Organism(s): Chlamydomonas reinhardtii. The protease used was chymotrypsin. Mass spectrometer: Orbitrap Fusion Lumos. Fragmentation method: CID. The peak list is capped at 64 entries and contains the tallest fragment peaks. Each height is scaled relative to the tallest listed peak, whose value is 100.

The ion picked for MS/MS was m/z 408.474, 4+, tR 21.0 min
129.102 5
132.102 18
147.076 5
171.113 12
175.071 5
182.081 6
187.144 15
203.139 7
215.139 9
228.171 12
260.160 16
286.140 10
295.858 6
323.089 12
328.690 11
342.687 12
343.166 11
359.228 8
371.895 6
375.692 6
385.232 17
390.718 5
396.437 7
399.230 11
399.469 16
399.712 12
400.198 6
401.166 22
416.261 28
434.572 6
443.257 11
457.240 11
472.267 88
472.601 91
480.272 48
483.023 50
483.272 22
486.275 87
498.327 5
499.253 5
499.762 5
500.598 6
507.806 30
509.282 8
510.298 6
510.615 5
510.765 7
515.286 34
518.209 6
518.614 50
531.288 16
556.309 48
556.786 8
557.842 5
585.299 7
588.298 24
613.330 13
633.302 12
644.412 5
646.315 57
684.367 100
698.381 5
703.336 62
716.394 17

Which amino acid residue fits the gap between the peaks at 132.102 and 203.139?
Subtraction gives 71.037, which matches the residue mass of alanine (A) (71.037).

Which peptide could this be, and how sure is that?
SSEDVVEGKKAARAAL
Reliability: fairly confident
Other candidates: LTAQQRLAM[Oxidation]ADGRIA (doubtful)

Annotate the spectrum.
132.102 y1 | 147.076 a2 | 175.071 b2 | 203.139 y2 | 295.858 y9(3+) | 371.895 y11(3+) | 443.257 y13(3+) | 486.275 y14(3+) | 500.598 b15(3+) | 507.806 y10(2+) | 515.286 y15(3+) | 518.209 b5 | 556.786 b11-18(2+)

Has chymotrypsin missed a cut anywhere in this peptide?
None were missed.

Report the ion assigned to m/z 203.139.
That's y2 at m/z 203.139, in other words the last 2 residues (AL), charge 1+.